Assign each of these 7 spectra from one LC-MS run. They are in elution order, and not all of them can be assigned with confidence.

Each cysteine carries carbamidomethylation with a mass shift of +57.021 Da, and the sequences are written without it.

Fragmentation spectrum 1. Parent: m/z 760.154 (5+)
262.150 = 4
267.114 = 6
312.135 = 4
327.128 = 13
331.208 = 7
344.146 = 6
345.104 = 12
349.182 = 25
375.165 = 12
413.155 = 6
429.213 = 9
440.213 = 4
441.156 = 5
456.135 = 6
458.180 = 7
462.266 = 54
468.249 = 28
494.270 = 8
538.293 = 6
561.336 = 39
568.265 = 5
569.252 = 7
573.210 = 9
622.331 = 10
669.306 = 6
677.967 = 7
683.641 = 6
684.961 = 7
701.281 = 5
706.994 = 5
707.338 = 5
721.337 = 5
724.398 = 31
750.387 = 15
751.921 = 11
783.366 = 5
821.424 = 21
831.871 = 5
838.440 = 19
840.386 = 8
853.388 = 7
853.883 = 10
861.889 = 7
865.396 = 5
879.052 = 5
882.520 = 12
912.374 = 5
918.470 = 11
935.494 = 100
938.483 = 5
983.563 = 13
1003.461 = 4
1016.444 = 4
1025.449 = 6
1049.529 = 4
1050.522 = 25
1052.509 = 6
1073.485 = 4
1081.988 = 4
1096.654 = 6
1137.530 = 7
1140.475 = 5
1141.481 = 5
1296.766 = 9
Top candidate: (carb)-HGGYKPSDEHKTDLNPDNLQGGDDLDPNYVLSSR
Confidence: highly likely, 90%
Not ruled out: -
Modified residues: carbamylation on the N-terminus
Intensity explained: 65%
Bonds covered: 13 of 33
Peak labels:
262.150 = 4 = y2
267.114 = 6 = unknown
312.135 = 4 = unknown
327.128 = 13 = internal NPD
331.208 = 7 = unknown
344.146 = 6 = internal DDL
345.104 = 12 = internal GGDD
349.182 = 25 = y3
375.165 = 12 = internal PNY
413.155 = 6 = unknown
429.213 = 9 = unknown
440.213 = 4 = internal DLNP
441.156 = 5 = unknown
456.135 = 6 = unknown
458.180 = 7 = b4
462.266 = 54 = y4
468.249 = 28 = y8²⁺
494.270 = 8 = unknown
538.293 = 6 = unknown
561.336 = 39 = y5
568.265 = 5 = b5-H2O
569.252 = 7 = b5-NH3
573.210 = 9 = unknown
622.331 = 10 = unknown
669.306 = 6 = unknown
677.967 = 7 = unknown
683.641 = 6 = b18³⁺
684.961 = 7 = unknown
701.281 = 5 = unknown
706.994 = 5 = unknown
707.338 = 5 = unknown
721.337 = 5 = b19³⁺
724.398 = 31 = y6
750.387 = 15 = unknown
751.921 = 11 = unknown
783.366 = 5 = unknown
821.424 = 21 = y7-NH3
831.871 = 5 = unknown
838.440 = 19 = y7
840.386 = 8 = b23³⁺
853.388 = 7 = b15-NH3²⁺
853.883 = 10 = b15-NH3²⁺+i
861.889 = 7 = b15²⁺
865.396 = 5 = unknown
879.052 = 5 = unknown
882.520 = 12 = unknown
912.374 = 5 = unknown
918.470 = 11 = y8-NH3
935.494 = 100 = y8
938.483 = 5 = unknown
983.563 = 13 = unknown
1003.461 = 4 = unknown
1016.444 = 4 = b18-NH3²⁺
1025.449 = 6 = unknown
1049.529 = 4 = unknown
1050.522 = 25 = y9
1052.509 = 6 = unknown
1073.485 = 4 = unknown
1081.988 = 4 = unknown
1096.654 = 6 = unknown
1137.530 = 7 = unknown
1140.475 = 5 = unknown
1141.481 = 5 = unknown
1296.766 = 9 = unknown

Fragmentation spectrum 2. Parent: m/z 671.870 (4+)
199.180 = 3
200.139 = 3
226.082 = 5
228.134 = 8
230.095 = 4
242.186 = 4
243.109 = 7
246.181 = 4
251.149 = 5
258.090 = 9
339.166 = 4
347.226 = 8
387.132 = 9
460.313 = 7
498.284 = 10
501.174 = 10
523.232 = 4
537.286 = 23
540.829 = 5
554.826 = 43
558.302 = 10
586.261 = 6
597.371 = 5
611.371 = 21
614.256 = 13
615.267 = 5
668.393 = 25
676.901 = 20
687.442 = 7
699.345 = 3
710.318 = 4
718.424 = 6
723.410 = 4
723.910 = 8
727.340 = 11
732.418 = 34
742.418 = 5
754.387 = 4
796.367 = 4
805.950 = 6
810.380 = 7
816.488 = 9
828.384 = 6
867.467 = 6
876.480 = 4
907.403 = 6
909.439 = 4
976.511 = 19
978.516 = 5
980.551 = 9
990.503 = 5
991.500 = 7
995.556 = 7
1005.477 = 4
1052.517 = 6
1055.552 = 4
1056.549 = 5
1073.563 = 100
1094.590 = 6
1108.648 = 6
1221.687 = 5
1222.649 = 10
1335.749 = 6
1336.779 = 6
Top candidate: KLSQERPGVLLNQFPCENLLTVK picked at isotope +1
Confidence: highly likely, 90%
Not ruled out: -
Modified residues: only the fixed ones
Intensity explained: 70%
Bonds covered: 14 of 22
Peak labels:
199.180 = 3 = unknown
200.139 = 3 = internal LN-CO
226.082 = 5 = unknown
228.134 = 8 = internal LN
230.095 = 4 = internal PC-CO
242.186 = 4 = b2
243.109 = 7 = internal NQ
246.181 = 4 = y2
251.149 = 5 = unknown
258.090 = 9 = internal PC
339.166 = 4 = unknown
347.226 = 8 = y3
387.132 = 9 = internal PCE
460.313 = 7 = y4
498.284 = 10 = b9²⁺
501.174 = 10 = internal PCEN
523.232 = 4 = unknown
537.286 = 23 = y9²⁺
540.829 = 5 = unknown
554.826 = 43 = b10²⁺
558.302 = 10 = unknown
586.261 = 6 = unknown
597.371 = 5 = unknown
611.371 = 21 = b11²⁺
614.256 = 13 = internal PCENL
615.267 = 5 = unknown
668.393 = 25 = b12²⁺
676.901 = 20 = unknown
687.442 = 7 = y6
699.345 = 3 = unknown
710.318 = 4 = unknown
718.424 = 6 = unknown
723.410 = 4 = b13-H2O²⁺
723.910 = 8 = b13-NH3²⁺
727.340 = 11 = internal PCENLL
732.418 = 34 = b13²⁺
742.418 = 5 = b6
754.387 = 4 = unknown
796.367 = 4 = unknown
805.950 = 6 = b14²⁺
810.380 = 7 = unknown
816.488 = 9 = y7
828.384 = 6 = unknown
867.467 = 6 = unknown
876.480 = 4 = unknown
907.403 = 6 = unknown
909.439 = 4 = unknown
976.511 = 19 = y8
978.516 = 5 = unknown
980.551 = 9 = unknown
990.503 = 5 = b17-NH3²⁺
991.500 = 7 = unknown
995.556 = 7 = b9
1005.477 = 4 = unknown
1052.517 = 6 = unknown
1055.552 = 4 = y9-H2O
1056.549 = 5 = y9-NH3
1073.563 = 100 = y9
1094.590 = 6 = unknown
1108.648 = 6 = b10
1221.687 = 5 = unknown
1222.649 = 10 = unknown
1335.749 = 6 = unknown
1336.779 = 6 = unknown

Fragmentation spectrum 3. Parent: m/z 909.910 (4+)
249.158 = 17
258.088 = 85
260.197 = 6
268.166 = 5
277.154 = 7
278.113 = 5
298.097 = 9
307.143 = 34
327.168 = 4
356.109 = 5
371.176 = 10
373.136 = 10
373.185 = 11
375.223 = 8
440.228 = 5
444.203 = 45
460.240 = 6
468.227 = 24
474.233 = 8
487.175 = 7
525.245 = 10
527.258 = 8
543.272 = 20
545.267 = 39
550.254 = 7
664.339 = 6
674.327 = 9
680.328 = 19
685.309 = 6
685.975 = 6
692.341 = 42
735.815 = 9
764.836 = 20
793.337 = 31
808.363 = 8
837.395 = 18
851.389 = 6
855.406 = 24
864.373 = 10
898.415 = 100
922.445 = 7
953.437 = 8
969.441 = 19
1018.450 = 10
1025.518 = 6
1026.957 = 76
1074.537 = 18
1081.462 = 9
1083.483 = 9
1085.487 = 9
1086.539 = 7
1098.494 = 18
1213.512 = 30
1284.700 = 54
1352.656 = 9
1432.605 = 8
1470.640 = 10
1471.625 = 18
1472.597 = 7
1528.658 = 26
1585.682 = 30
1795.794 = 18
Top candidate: TPQFAFYNEDQELPCPLGPGECYELHVHCK picked at isotope +1
Confidence: highly likely, 90%
Not ruled out: -
Modified residues: only the fixed ones
Intensity explained: 78%
Bonds covered: 18 of 29
Peak labels:
249.158 = 17 = unknown
258.088 = 85 = internal PC
260.197 = 6 = unknown
268.166 = 5 = internal PLG
277.154 = 7 = unknown
278.113 = 5 = internal YN
298.097 = 9 = internal HC
307.143 = 34 = y2
327.168 = 4 = b3
356.109 = 5 = unknown
371.176 = 10 = internal LPC
373.136 = 10 = internal EDQ
373.185 = 11 = internal PQF
375.223 = 8 = unknown
440.228 = 5 = unknown
444.203 = 45 = y3
460.240 = 6 = unknown
468.227 = 24 = internal LPCP
474.233 = 8 = b4
487.175 = 7 = internal NEDQ
525.245 = 10 = internal PCPLG
527.258 = 8 = b5-H2O
543.272 = 20 = y4
545.267 = 39 = b5
550.254 = 7 = unknown
664.339 = 6 = a6
674.327 = 9 = b6-H2O
680.328 = 19 = y5
685.309 = 6 = unknown
685.975 = 6 = unknown
692.341 = 42 = b6
735.815 = 9 = unknown
764.836 = 20 = y12²⁺
793.337 = 31 = y13²⁺
808.363 = 8 = y20³⁺
837.395 = 18 = b7-H2O
851.389 = 6 = unknown
855.406 = 24 = b7
864.373 = 10 = unknown
898.415 = 100 = y15²⁺
922.445 = 7 = y7
953.437 = 8 = unknown
969.441 = 19 = b8
1018.450 = 10 = y17-NH3²⁺
1025.518 = 6 = unknown
1026.957 = 76 = y17²⁺
1074.537 = 18 = unknown
1081.462 = 9 = b9-NH3
1083.483 = 9 = y18²⁺
1085.487 = 9 = unknown
1086.539 = 7 = unknown
1098.494 = 18 = b9
1213.512 = 30 = b10
1284.700 = 54 = unknown
1352.656 = 9 = unknown
1432.605 = 8 = unknown
1470.640 = 10 = b12
1471.625 = 18 = unknown
1472.597 = 7 = unknown
1528.658 = 26 = y12
1585.682 = 30 = y13
1795.794 = 18 = y15

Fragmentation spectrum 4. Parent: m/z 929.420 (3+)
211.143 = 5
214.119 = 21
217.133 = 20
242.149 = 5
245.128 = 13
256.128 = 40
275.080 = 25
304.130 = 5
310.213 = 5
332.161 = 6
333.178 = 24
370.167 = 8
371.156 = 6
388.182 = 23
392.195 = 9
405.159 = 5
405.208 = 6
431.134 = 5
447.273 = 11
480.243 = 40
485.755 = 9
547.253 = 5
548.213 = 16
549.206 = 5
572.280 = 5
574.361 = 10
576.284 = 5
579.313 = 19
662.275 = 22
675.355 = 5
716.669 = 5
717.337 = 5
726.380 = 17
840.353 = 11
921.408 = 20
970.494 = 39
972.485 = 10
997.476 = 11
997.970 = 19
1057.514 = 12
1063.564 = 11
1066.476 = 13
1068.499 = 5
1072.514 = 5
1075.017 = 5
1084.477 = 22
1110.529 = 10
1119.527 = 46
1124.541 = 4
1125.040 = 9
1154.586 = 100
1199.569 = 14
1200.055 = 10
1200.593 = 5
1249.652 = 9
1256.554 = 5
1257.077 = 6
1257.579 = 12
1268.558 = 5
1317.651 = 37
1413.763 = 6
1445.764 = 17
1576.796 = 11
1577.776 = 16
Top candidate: SSVNCPFSSQDMKYPSPFFVFGEK picked at isotope +1
Confidence: about even, 50%
Not ruled out: SSVNCPFSSQ(deam)DMKYPSPFFVFGEK [less likely, 30%]; SSVN(deam)CPFSSQDMKYPSPFFVFGEK [less likely, 5%]
Peak labels, taking the likeliest candidate:
211.143 = 5 = unknown
214.119 = 21 = internal VN
217.133 = 20 = internal PF-CO
242.149 = 5 = unknown
245.128 = 13 = internal PF
256.128 = 40 = b3-H2O
275.080 = 25 = internal NC
304.130 = 5 = unknown
310.213 = 5 = unknown
332.161 = 6 = internal PFS
333.178 = 24 = y3
370.167 = 8 = b4-H2O
371.156 = 6 = b4-NH3
388.182 = 23 = b4
392.195 = 9 = internal PFF
405.159 = 5 = internal CPF
405.208 = 6 = unknown
431.134 = 5 = unknown
447.273 = 11 = unknown
480.243 = 40 = y4
485.755 = 9 = y8²⁺
547.253 = 5 = internal PFSSQ
548.213 = 16 = b5
549.206 = 5 = unknown
572.280 = 5 = unknown
574.361 = 10 = unknown
576.284 = 5 = internal PSPFF
579.313 = 19 = y5
662.275 = 22 = internal PFSSQD
675.355 = 5 = unknown
716.669 = 5 = unknown
717.337 = 5 = unknown
726.380 = 17 = y6
840.353 = 11 = unknown
921.408 = 20 = unknown
970.494 = 39 = y8
972.485 = 10 = unknown
997.476 = 11 = y17²⁺
997.970 = 19 = y17²⁺+i
1057.514 = 12 = y9
1063.564 = 11 = unknown
1066.476 = 13 = unknown
1068.499 = 5 = unknown
1072.514 = 5 = unknown
1075.017 = 5 = unknown
1084.477 = 22 = unknown
1110.529 = 10 = y19-H2O²⁺
1119.527 = 46 = y19²⁺
1124.541 = 4 = unknown
1125.040 = 9 = unknown
1154.586 = 100 = y10
1199.569 = 14 = y20²⁺
1200.055 = 10 = unknown
1200.593 = 5 = unknown
1249.652 = 9 = unknown
1256.554 = 5 = y21²⁺
1257.077 = 6 = unknown
1257.579 = 12 = unknown
1268.558 = 5 = unknown
1317.651 = 37 = y11
1413.763 = 6 = unknown
1445.764 = 17 = y12
1576.796 = 11 = y13
1577.776 = 16 = unknown

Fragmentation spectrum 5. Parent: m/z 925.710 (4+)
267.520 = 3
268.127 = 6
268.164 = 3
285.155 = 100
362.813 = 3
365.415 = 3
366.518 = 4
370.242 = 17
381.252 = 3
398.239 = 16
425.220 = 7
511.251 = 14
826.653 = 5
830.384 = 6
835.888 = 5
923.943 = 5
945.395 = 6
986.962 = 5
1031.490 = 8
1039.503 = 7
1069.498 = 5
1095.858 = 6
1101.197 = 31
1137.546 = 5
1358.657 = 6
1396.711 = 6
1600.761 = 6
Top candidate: NLGIPLGQDAEEKIFTTGDVNKDGKLDFEEFMK picked at isotope +1
Confidence: about even, 40%
Not ruled out: NLGIPLGQ(deam)DAEEKIFTTGDVNKDGKLDFEEFMK [less likely, 15%]
A deamidated peptide is hard to tell from a heavier isotope of the unmodified one.
Peak labels, taking the likeliest candidate:
267.520 = 3 = unknown
268.127 = 6 = b3-NH3
268.164 = 3 = internal GIP
285.155 = 100 = b3
362.813 = 3 = unknown
365.415 = 3 = unknown
366.518 = 4 = unknown
370.242 = 17 = a4
381.252 = 3 = unknown
398.239 = 16 = b4
425.220 = 7 = y3
511.251 = 14 = internal PLGQD
826.653 = 5 = unknown
830.384 = 6 = unknown
835.888 = 5 = unknown
923.943 = 5 = unknown
945.395 = 6 = y7
986.962 = 5 = y17²⁺
1031.490 = 8 = unknown
1039.503 = 7 = unknown
1069.498 = 5 = unknown
1095.858 = 6 = unknown
1101.197 = 31 = y29³⁺
1137.546 = 5 = unknown
1358.657 = 6 = unknown
1396.711 = 6 = unknown
1600.761 = 6 = y13

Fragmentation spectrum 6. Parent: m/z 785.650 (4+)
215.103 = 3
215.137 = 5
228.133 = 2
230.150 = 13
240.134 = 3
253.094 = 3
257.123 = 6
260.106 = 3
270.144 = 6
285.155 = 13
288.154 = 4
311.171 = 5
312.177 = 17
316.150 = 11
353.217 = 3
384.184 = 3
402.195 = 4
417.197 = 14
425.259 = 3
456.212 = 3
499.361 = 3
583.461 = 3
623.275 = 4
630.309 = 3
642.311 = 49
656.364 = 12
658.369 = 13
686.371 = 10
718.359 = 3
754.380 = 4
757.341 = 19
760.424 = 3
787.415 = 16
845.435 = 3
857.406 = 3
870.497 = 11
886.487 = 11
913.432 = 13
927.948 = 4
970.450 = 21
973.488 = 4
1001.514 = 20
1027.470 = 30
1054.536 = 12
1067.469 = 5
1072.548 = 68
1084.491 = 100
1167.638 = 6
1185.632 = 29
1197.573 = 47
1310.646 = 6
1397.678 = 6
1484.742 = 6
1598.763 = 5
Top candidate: SDITKLEVDAIVNAANSSLLGGGGVDGCIHR picked at isotope +1
Confidence: more likely than not, 80%
Not ruled out: SDITKLEVDAIVN(deam)AANSSLLGGGGVDGCIHR [less likely, 5%]
Peak labels, taking the likeliest candidate:
215.103 = 3 = internal VD
215.137 = 5 = internal IT
228.133 = 2 = internal LGG
230.150 = 13 = internal TK
240.134 = 3 = unknown
253.094 = 3 = unknown
257.123 = 6 = internal NAA
260.106 = 3 = unknown
270.144 = 6 = unknown
285.155 = 13 = internal VNA
288.154 = 4 = a3
311.171 = 5 = unknown
312.177 = 17 = y2
316.150 = 11 = b3
353.217 = 3 = unknown
384.184 = 3 = unknown
402.195 = 4 = internal NSSL
417.197 = 14 = b4
425.259 = 3 = y3
456.212 = 3 = unknown
499.361 = 3 = unknown
583.461 = 3 = unknown
623.275 = 4 = unknown
630.309 = 3 = unknown
642.311 = 49 = y5
656.364 = 12 = unknown
658.369 = 13 = b6
686.371 = 10 = unknown
718.359 = 3 = unknown
754.380 = 4 = unknown
757.341 = 19 = y6
760.424 = 3 = unknown
787.415 = 16 = b7
845.435 = 3 = unknown
857.406 = 3 = unknown
870.497 = 11 = unknown
886.487 = 11 = b8
913.432 = 13 = y8
927.948 = 4 = y19²⁺
970.450 = 21 = y9
973.488 = 4 = unknown
1001.514 = 20 = b9
1027.470 = 30 = y10
1054.536 = 12 = b10-H2O
1067.469 = 5 = y11-NH3
1072.548 = 68 = b10
1084.491 = 100 = y11
1167.638 = 6 = unknown
1185.632 = 29 = b11
1197.573 = 47 = y12
1310.646 = 6 = y13
1397.678 = 6 = y14
1484.742 = 6 = y15
1598.763 = 5 = y16

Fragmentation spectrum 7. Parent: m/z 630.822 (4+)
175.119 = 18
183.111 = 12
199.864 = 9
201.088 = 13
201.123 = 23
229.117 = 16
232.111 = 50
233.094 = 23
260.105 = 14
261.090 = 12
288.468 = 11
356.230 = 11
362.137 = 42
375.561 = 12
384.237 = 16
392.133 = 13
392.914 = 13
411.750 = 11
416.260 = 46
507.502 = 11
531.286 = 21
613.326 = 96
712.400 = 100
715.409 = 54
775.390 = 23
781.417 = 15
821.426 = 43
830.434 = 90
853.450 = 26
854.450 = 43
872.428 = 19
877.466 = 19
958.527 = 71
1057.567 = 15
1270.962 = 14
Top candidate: KQVEAGVCVTMEMVKDALDQLR
Confidence: almost certain, 99%
Not ruled out: -
Modified residues: only the fixed ones
Intensity explained: 75%
Bonds covered: 11 of 21
Peak labels:
175.119 = 18 = y1
183.111 = 12 = internal VT-H2O
199.864 = 9 = unknown
201.088 = 13 = internal EA
201.123 = 23 = internal VT
229.117 = 16 = internal VE
232.111 = 50 = internal VC-CO
233.094 = 23 = internal TM
260.105 = 14 = internal VC
261.090 = 12 = internal ME
288.468 = 11 = unknown
356.230 = 11 = b3
362.137 = 42 = internal TME
375.561 = 12 = unknown
384.237 = 16 = unknown
392.133 = 13 = internal MEM
392.914 = 13 = unknown
411.750 = 11 = unknown
416.260 = 46 = y3
507.502 = 11 = unknown
531.286 = 21 = y4
613.326 = 96 = b6
712.400 = 100 = b7
715.409 = 54 = y6
775.390 = 23 = y13²⁺
781.417 = 15 = unknown
821.426 = 43 = unknown
830.434 = 90 = y7
853.450 = 26 = unknown
854.450 = 43 = unknown
872.428 = 19 = b8
877.466 = 19 = unknown
958.527 = 71 = y8
1057.567 = 15 = unknown
1270.962 = 14 = unknown

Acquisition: The sample originates from Homo sapiens. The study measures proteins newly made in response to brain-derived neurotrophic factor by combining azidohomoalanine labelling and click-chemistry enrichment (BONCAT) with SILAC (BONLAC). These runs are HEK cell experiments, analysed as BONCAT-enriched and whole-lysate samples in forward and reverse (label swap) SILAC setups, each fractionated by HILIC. Sample details: material: cultured cells; fraction: HILIC fraction 14. Protease for the digest: trypsin. Precursor fragmentation: HCD.